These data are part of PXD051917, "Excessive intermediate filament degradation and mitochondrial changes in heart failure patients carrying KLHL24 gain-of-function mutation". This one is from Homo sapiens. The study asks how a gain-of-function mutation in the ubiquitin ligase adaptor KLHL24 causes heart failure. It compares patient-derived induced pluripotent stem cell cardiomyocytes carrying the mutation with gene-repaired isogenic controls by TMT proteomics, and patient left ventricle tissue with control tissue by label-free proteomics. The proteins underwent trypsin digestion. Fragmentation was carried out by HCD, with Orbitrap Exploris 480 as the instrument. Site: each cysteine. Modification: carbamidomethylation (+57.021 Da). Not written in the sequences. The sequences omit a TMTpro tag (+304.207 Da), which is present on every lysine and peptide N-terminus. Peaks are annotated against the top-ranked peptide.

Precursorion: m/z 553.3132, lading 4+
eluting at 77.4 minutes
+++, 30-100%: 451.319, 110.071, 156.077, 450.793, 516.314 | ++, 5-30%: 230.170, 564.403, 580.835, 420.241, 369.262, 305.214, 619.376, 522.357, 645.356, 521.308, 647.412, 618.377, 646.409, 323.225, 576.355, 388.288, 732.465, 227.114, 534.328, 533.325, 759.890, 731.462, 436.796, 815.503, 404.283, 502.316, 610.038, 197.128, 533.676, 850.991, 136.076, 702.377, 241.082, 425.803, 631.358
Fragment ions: 451.319 y1 | 564.403 y2 | 369.262 b1(2+) | 450.793 b2(2+) | 516.314 b3(2+) | 580.835 b4(2+) | 645.356 b5(2+) | 702.377 b6(2+) | 759.890 b7(2+) | 136.076 immonium Y | 305.214 cleaved tag
Sequence: KYMEENDQLK
Probability: 0.99
Chemical formula: C79[13C]21H163N17[15N]6O29S; Precursor error: +0.1 ppm; Cleavages seen: 9 of 9; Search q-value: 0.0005; Organism: Homo sapiens; Neutral mass: 2209.224 Da; Order not shown by the fragments: none